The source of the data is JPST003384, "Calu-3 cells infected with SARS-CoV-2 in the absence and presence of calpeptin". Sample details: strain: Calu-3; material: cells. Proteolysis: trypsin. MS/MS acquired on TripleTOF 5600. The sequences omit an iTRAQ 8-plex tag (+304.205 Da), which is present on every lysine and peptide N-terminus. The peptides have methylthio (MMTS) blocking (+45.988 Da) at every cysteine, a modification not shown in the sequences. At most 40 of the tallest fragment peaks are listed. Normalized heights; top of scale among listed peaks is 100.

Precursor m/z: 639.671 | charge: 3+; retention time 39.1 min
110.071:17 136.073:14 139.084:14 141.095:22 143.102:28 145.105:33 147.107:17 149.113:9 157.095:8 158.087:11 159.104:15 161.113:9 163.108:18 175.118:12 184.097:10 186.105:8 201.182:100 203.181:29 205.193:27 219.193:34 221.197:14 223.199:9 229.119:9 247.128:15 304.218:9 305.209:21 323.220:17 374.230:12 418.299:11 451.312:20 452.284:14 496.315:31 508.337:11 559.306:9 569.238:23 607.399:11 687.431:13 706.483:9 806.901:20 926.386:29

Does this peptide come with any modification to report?
No, none.

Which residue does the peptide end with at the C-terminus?
Lysine [K].

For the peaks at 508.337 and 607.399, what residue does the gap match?
Gap: 99.062 | Match: valine (V) | Residue mass: 99.068

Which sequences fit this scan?
CDLEDERVVGK (confident, 99%)

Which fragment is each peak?
y(1) at 451.312 | y(2) at 508.337 | y(3) at 607.399 | y(4) at 706.483 | y(6)(2+) at 496.315 | b(2) at 569.238 | b(5) at 926.386 | whole tag at 305.209

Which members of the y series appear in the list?
y1, y2, y3, y4 and y6.

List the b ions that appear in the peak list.
b2 and b5.